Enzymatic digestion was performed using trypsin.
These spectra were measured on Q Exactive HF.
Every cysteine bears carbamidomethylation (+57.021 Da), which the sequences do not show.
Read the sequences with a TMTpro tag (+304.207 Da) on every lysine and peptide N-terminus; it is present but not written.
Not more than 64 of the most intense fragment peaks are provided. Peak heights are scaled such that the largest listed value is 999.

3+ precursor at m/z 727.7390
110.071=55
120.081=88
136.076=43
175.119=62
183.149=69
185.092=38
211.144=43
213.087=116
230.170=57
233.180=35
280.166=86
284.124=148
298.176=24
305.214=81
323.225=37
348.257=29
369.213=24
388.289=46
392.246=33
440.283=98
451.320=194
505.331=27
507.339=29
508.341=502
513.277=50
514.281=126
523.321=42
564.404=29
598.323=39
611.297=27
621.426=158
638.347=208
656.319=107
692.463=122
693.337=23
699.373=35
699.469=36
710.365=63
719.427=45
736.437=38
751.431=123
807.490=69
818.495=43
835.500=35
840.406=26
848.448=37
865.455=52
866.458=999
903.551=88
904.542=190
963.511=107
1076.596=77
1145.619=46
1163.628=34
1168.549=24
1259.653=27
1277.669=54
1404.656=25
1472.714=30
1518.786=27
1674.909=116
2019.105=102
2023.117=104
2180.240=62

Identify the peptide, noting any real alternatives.
FADLDPLSNPDAIGK
Probability correct: 0.99

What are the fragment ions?
120.08 -> imm(F); 183.15 -> int PL-CO; 185.09 -> int DP-CO; 211.14 -> int PL; 213.09 -> int DP; 280.17 -> int PLS-H2O; 284.12 -> int PDA; 298.18 -> int PLS; 305.21 -> tag ion; 451.32 -> y1; 508.34 -> y2; 523.32 -> b2; 621.43 -> y3; 638.35 -> b3; 692.46 -> y4; 751.43 -> b4; 807.49 -> y5; 848.45 -> b5-H2O; 866.46 -> b5; 904.54 -> y6; 963.51 -> b6; 1076.60 -> b7; 1145.62 -> b8-H2O; 1163.63 -> b8; 1259.65 -> b9-H2O; 1277.67 -> b9; 1472.71 -> b11-NH3